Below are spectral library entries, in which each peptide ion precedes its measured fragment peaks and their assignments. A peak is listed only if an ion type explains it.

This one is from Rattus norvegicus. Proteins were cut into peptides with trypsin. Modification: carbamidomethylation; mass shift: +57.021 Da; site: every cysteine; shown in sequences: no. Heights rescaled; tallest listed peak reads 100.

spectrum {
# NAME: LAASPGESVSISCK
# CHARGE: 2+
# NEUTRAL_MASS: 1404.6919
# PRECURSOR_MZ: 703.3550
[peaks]
115.086 = 5 int. AA-CO
129.102 = 15 y1-H2O+
131.082 = 7 int. AS-CO
133.043 = 11 immonium C(cam)
143.081 = 5 int. AA
147.113 = 10 y1+
155.081 = 10 int. PG
157.097 = 10 int. SP-CO
157.133 = 50 a2+
159.076 = 11 int. AS
167.081 = 8 int. SP-H2O
185.092 = 13 int. SP
185.128 = 100 b2+
201.123 = 8 int. SI
212.103 = 10 int. AAS-H2O
230.113 = 9 int. AAS
256.165 = 30 b3+
284.124 = 27 int. PGE
307.142 = 18 y2+
325.186 = 8 b4-H2O+
343.196 = 8 b4+
371.155 = 13 int. SPGE
394.175 = 31 y3+
507.258 = 12 y4+
532.257 = 29 y10++
594.291 = 37 y5+
693.353 = 8 y6+
780.392 = 21 y7+
909.431 = 8 y8+
966.454 = 28 y9+
1063.508 = 36 y10+
1150.542 = 8 y11+
}
Est. probability: 99%